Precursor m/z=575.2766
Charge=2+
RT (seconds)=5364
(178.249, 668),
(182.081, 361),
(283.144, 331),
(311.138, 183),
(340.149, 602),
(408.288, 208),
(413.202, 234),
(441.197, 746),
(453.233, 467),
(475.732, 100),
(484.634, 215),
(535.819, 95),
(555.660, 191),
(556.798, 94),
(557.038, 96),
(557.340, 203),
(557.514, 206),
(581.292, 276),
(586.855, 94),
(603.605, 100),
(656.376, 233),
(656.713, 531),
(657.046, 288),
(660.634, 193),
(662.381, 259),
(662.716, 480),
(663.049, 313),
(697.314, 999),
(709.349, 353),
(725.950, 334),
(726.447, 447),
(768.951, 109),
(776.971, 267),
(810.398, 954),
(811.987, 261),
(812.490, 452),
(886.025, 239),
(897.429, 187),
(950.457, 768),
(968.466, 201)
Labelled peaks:
ion	m/z
b7	697.31
b8	810.40
b10-H2O	950.46
b4	441.20
y3	340.15
y4	453.23
y1	182.08
y7	709.35
y6	581.29
a4	413.20
b10	968.47
b9	897.43
Peptide: [Gln->pyro-Glu]-QTDIQGALSAY
Certainty: confident
Elemental formula: C50H76N12O19 | Calculated mass: 1148.5350 Da | Error: +3.2 ppm | Bond coverage: 6 of 10 | Source protein: RNA polymerase-associated protein CTR9 homolog (CTR9, Q6PD62) | Residues: 424-434 | Neutral mass: 1148.539 Da

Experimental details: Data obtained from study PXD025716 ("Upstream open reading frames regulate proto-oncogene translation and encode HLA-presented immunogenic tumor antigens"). The sample material stems from Homo sapiens. Experimental condition: material: CD34-enriched hematopoietic progenitor cells from mobilized blood; clinical group: benign (no hematological malignancy); extract: HLA class I peptides (W6/32 immunoaffinity); method: nano-LC-MS/MS, Orbitrap Fusion Lumos, CID, positive. Digestion enzyme: none used. Precursor fragmentation: CID.